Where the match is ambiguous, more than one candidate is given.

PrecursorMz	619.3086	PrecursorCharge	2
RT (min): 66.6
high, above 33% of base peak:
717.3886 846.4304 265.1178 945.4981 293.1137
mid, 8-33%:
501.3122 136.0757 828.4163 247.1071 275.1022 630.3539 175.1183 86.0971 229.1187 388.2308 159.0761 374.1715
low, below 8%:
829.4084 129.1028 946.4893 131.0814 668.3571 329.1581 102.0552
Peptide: EYVESELNVR 99%
Molecular formula: C53H84N14O20; Bond coverage: 7 of 9; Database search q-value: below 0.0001; Source protein: isoleucine--tRNA ligase (CHLRE_16g651750v5, A8J9F3); Protein's organism: Chlamydomonas reinhardtii; Order not fixed by the main ion series: E1-Y2, N8-V9
Matched peaks: 717.39 y6, 846.43 y7, 265.12 a2, 945.50 y8, 293.11 b2, 501.31 y4, 136.08 immonium Y, 828.42 y7-H2O, 275.10 b2-H2O, 630.35 y5, 175.12 y1, 86.10 immonium L/I, 229.12 int VE, 388.23 y3, 374.17 b3-H2O, 829.41 y7-NH3, 102.06 a1

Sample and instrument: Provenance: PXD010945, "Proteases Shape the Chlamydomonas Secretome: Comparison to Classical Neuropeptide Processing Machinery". Material from Chlamydomonas reinhardtii was analysed. Conditions of this sample: material: soluble secretome of mating gametes; extract: SDS-PAGE gel slice, tryptic digest. enzyme=trypsin. The instrument used was Orbitrap Fusion.